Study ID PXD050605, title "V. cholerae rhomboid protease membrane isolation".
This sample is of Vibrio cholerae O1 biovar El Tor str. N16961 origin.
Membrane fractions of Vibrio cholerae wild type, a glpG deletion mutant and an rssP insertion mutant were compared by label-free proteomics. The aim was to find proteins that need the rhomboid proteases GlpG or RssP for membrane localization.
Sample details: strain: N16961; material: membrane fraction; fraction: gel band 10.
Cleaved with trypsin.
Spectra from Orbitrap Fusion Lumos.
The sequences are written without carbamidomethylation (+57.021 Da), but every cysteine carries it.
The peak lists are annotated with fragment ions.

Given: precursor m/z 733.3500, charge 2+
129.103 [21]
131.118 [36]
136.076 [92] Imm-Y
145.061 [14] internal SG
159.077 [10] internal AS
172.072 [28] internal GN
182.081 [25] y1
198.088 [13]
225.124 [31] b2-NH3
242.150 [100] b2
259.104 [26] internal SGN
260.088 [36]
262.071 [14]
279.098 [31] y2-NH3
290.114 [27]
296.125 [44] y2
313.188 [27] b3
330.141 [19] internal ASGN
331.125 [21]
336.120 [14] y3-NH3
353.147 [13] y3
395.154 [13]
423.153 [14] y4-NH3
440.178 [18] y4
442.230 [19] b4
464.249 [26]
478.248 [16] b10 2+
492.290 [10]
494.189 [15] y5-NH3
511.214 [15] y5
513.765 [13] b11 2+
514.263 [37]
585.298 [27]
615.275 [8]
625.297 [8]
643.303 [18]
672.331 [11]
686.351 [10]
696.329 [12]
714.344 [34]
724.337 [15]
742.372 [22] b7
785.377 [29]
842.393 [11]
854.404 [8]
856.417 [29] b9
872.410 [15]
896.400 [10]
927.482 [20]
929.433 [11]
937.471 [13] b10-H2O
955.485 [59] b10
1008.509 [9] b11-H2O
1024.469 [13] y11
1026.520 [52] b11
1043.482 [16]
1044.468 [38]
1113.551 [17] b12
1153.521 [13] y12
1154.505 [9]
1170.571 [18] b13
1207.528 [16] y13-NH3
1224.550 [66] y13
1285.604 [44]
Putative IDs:
  IQAEKGN[Deamidated]GGVASGNY (98%)
Modified residues: deamidation on N7 | Elemental formula: C61H96N18O24 | Mass error: +0.7 ppm | Intensity explained: 60% | Cleavages seen: 10 of 14 | Residues the ladder does not order: I1-Q2, K5-N7